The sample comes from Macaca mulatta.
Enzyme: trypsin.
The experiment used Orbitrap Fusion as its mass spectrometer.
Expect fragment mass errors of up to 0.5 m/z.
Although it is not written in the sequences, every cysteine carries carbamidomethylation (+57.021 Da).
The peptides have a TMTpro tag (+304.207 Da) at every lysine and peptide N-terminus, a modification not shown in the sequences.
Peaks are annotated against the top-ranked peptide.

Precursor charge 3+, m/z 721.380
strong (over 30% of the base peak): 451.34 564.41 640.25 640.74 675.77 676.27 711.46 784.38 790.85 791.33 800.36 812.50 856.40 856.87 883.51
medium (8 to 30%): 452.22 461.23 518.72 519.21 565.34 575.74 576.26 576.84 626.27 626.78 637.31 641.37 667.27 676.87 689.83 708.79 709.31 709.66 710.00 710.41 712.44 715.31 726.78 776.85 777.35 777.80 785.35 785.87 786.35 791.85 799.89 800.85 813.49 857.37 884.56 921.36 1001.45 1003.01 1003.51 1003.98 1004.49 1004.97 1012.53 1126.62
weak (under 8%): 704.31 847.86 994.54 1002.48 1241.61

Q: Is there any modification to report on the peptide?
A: No modification to report.

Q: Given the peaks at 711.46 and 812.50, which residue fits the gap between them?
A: The step is 101.04; threonine (T) has residue mass 101.05 and matches it.

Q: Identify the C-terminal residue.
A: Lysine, K.

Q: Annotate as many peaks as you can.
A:
451.34  y1+
452.22  y1+ isotope
461.23  b5++
518.72  b6++
564.41  y2+
565.34  y2+ isotope
575.74  b7++
637.31  b3+
640.25  b8++
675.77  b9++
689.83  y9++
711.46  y3+
712.44  y3+ isotope
715.31  precursor-H2O+++
726.78  b10++
784.38  b4+
785.35  b4+ isotope
800.36  b11++
812.50  y4+
813.49  y4+ isotope
856.87  b12++
883.51  y5+
884.56  y5+ isotope
921.36  b5+
994.54  y6-H2O+
1012.53  y6+
1126.62  y7+
1241.61  y8+

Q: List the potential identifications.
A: CTAFHDNEATFLK
How sure: 99%

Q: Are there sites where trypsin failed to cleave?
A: Count: 0.

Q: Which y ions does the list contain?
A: y1, y2, y3, y4, y5, y6, y7, y8 and y9.